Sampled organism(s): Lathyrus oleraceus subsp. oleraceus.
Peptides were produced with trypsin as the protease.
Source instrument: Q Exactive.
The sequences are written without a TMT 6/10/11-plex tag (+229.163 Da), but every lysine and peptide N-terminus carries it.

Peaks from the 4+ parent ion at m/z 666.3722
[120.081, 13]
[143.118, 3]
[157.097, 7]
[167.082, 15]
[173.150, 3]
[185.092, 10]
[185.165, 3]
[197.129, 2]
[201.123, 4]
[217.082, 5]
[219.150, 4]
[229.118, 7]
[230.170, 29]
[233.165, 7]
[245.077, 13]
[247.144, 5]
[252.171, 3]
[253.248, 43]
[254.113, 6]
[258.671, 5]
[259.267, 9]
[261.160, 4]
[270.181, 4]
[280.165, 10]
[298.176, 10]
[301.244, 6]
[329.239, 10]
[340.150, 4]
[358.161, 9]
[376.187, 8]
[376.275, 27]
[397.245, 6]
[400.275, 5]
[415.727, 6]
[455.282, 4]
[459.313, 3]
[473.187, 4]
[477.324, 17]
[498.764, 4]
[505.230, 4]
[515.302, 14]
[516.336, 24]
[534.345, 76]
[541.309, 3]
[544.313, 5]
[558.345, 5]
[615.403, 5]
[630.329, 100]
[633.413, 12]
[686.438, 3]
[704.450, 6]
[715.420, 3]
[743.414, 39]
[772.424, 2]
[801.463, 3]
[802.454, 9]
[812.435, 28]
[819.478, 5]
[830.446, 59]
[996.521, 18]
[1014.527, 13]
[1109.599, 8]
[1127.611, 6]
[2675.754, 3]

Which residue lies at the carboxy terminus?
Lysine, symbol K.

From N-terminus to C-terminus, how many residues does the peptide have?
21 amino acid residues.

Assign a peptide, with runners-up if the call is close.
VADDLSPSIVFIDEIDAVGTK, high, 99%

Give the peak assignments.
630.329  b4
534.345  y3
830.446  b6
743.414  b5
230.170  tag ion
812.435  b6-H2O
376.275  y1
516.336  y3-H2O
996.521  b8-H2O
477.324  y2
167.082  int. SP-H2O
515.302  b3
120.081  immonium F
1014.527  b8
245.077  int. DE
633.413  y4
185.092  int. SP
329.239  b1
298.176  int. LSP
280.165  int. LSP-H2O
802.454  y6-NH3
358.161  int. IDE
1109.599  b9-H2O
376.187  int. FID
233.165  int. FI-CO
229.118  int. DL
157.097  int. VG
397.245  int. PSIV
1127.611  b9
301.244  a1
704.450  y5
400.275  b2
615.403  y4-H2O
247.144  int. VF
258.671  y3-H2O^2
217.082  int. DE-CO
544.313  int. PSIVF
819.478  y6
473.187  int. DEID
219.150  int. VF-CO
340.150  int. IDE-H2O
505.230  int. FIDE
201.123  int. LS
261.160  int. FI
459.313  y2-H2O
801.463  y6-H2O
686.438  y5-H2O
715.420  a5

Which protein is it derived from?
26S proteasome regulatory subunit 4 A (KIW84_031837, A0A9D5AVR9, Pisum sativum), residues 279 to 299 (not unique: other genes encoding it, 1).

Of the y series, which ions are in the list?
y1, y2, y3, y4, y5 and y6.